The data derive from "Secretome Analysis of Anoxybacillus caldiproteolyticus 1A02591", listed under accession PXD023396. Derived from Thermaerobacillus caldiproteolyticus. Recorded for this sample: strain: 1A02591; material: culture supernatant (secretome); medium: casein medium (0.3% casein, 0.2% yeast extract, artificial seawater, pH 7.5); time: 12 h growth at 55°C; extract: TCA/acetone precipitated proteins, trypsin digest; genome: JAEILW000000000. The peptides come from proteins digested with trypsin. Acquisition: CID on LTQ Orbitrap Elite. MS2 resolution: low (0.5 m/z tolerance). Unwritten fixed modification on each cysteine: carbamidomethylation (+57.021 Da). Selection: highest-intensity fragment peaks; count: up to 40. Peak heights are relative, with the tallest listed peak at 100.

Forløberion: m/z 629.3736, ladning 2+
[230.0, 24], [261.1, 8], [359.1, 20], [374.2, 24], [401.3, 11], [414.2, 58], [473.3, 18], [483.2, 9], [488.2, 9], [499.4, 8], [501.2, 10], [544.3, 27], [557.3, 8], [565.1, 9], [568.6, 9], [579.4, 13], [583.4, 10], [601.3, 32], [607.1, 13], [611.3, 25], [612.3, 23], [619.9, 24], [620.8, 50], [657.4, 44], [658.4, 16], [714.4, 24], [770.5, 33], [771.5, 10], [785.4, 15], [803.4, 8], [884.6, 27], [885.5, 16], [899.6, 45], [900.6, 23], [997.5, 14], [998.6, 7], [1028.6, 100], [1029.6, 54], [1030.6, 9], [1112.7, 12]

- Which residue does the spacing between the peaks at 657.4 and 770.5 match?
  The distance between the peaks is 113.1, which fits the residue mass of leucine or isoleucine (L/I), 113.1.

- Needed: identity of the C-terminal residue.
  K, lysine.

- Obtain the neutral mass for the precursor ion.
  The neutral mass is 1256.733 Da, from (m/z − 1.00728) × 2.

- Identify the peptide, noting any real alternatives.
  TKEEIIAVLNK - high, 99%

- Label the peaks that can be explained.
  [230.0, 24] [b2], [261.1, 8] [y2], [359.1, 20] [b3], [374.2, 24] [y3], [401.3, 11] [?], [414.2, 58] [?], [473.3, 18] [y4], [483.2, 9] [?], [488.2, 9] [b4], [499.4, 8] [b9++], [501.2, 10] [?], [544.3, 27] [y5], [557.3, 8] [?], [565.1, 9] [?], [568.6, 9] [?], [579.4, 13] [?], [583.4, 10] [b5-H2O], [601.3, 32] [b5], [607.1, 13] [?], [611.3, 25] [?], [612.3, 23] [?], [619.9, 24] [?], [620.8, 50] [precursor-H2O++], [657.4, 44] [y6], [658.4, 16] [y6 M+1], [714.4, 24] [b6], [770.5, 33] [y7], [771.5, 10] [y7 M+1], [785.4, 15] [b7], [803.4, 8] [?], [884.6, 27] [b8], [885.5, 16] [b8 M+1], [899.6, 45] [y8], [900.6, 23] [y8 M+1], [997.5, 14] [b9], [998.6, 7] [b9 M+1], [1028.6, 100] [y9], [1029.6, 54] [y9 M+1], [1030.6, 9] [?], [1112.7, 12] [?]

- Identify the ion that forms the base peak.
  You are looking at y9 at m/z 1028.6, which corresponds to the last 9 residues (EEIIAVLNK), charge 1+.

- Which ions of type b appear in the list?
  b2, b3, b4, b5, b6, b7, b8 and b9.

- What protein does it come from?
  Protein-glutamine gamma-glutamyltransferase (HNR31_002346, A0A7W0BYC6), residues 207 to 217.

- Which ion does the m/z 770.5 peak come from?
  The ion at m/z 770.5 is y7, corresponding to the last 7 residues (IIAVLNK), charge 1+.